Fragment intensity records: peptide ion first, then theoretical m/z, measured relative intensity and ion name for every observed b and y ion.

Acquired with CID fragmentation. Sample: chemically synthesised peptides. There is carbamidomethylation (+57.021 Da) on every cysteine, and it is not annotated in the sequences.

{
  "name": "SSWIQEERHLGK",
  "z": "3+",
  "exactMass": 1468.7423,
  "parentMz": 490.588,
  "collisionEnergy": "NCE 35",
  "mz_values": [147.113,159.113,175.071,204.134,227.642,305.693,317.218,361.151,370.214,434.735,454.277,474.235,498.765,508.743,555.307,577.273,602.293,610.378,633.815,648.346,662.326,691.862,731.336,739.421,860.378,868.464,996.522,1153.538],
  "intensity_values": [20,32,53,4,1,6,5,28,30,17,5,32,58,3,212,6,2,4,6,999,12,70,3,4,1,1,1,1],
  "ion": ["y1","y3++","b2","y2","y4++","y5++","y3","b3","y6++","y7++","y4","b4","y8++","b8++","y9++","b9++","b5","y5","b10++","y10++","b11++","y11++","b6","y6","b7","y7","y8","b9"]
}

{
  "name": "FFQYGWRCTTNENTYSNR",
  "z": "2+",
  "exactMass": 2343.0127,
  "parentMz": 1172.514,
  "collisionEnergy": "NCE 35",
  "mz_values": [376.194,423.203,539.257,586.266,640.305,643.287,674.301,680.283,731.322,754.348,758.334,795.843,829.367,852.865,879.884,883.390,903.389,984.920,985.468,997.433,1025.445,1028.436,1098.481,1098.979,1145.499,1199.529,1246.546,1347.594,1359.559,1461.637,1515.661,1590.679,1701.740,1704.722,1758.761,1805.770,1921.825,1968.833],
  "intensity_values": [50,82,177,50,205,63,33,26,19,983,76,17,62,23,141,161,43,16,478,309,165,43,397,397,160,331,140,153,811,313,8,999,4,238,16,152,2,168],
  "ion": ["y3","b3","y4","b4","y5","b5","b10++","y11++","b11++","y6","y12++","b12++","b6","b13++","y14++","y7","b14++","b15++","b7","y8","y16++","b16++","y9","y17++","b8","y10","b9","b10","y11","b11","y12","b12","y13","b13","y14","b14","y15","b15"]
}

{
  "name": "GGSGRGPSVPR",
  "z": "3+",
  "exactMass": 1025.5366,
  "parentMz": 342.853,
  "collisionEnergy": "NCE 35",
  "mz_values": [115.050,136.589,175.119,186.124,202.082,208.106,259.104,272.172,278.166,285.143,306.677,371.240,378.193,384.727,413.238,415.205,426.720,456.754,458.272,472.226,485.265,555.325,569.279,612.346,656.311,755.379],
  "intensity_values": [71,70,99,16,39,12,11,379,101,33,27,86,83,59,457,29,38,999,138,16,15,8,3,10,5,1],
  "ion": ["b2","y2++","y1","y3++","b3","b5++","b4","y2","y5++","b7++","y6++","y3","b9++","y7++","y8++","b5","b10++","y9++","y4","b6","y10++","y5","b7","y6","b8","b9"]
}

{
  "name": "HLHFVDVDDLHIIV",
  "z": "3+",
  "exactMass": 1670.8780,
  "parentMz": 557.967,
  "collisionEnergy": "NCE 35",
  "mz_values": [231.170,241.160,251.150,268.142,317.677,344.254,355.216,375.190,388.209,412.729,462.263,481.313,482.238,519.777,535.278,569.311,594.397,596.293,664.823,709.424,711.375,721.365,749.373,777.907,824.451,848.441,923.520,963.468,1038.547,1078.495,1137.615,1191.579],
  "intensity_values": [63,24,56,51,106,56,39,172,43,63,83,999,179,114,552,19,110,43,320,49,54,610,75,455,107,18,49,8,79,15,6,6],
  "ion": ["y2","y4++","b2","b4++","b5++","y3","y6++","b6++","b3","y7++","y8++","y4","b8++","y9++","b4","y10++","y5","b10++","b11++","y6","y12++","b12++","b6","b13++","y7","b7","y8","b8","y9","b9","y10","b10"]
}

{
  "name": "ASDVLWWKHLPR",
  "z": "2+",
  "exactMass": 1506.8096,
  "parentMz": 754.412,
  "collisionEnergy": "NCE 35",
  "mz_values": [272.172,274.103,373.172,385.256,486.256,511.788,522.315,562.288,568.330,617.864,650.410,667.356,672.335,675.378,718.893,836.489,858.414,986.509,1022.568,1123.568,1135.652,1234.721,1236.652,1333.705,1349.748,1436.780],
  "intensity_values": [240,73,99,217,122,145,999,9,180,544,491,46,236,162,72,751,204,58,696,19,185,9,347,30,13,1],
  "ion": ["y2","b3","b4","y3","b5","y7++","y4","b9++","y8++","y9++","y5","b11++","b6","y10++","y11++","y6","b7","b8","y7","b9","y8","y9","b10","b11","y10","y11"]
}

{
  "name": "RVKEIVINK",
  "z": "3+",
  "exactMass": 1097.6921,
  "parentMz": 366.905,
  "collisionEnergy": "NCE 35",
  "mz_values": [131.081,147.113,192.640,237.158,256.177,257.161,261.156,293.700,313.703,358.221,363.237,374.240,384.272,419.779,422.269,471.803,473.308,513.314,586.392,626.398,715.435,725.467,838.551,843.530],
  "intensity_values": [10,218,24,119,254,427,335,204,852,503,4,625,658,181,65,48,999,361,326,98,46,38,8,2],
  "ion": ["y2++","y1","b3++","y4++","b2","b4++","y2","y5++","b5++","y6++","b6++","y3","b3","b7++","y7++","y8++","y4","b4","y5","b5","y6","b6","b7","y7"]
}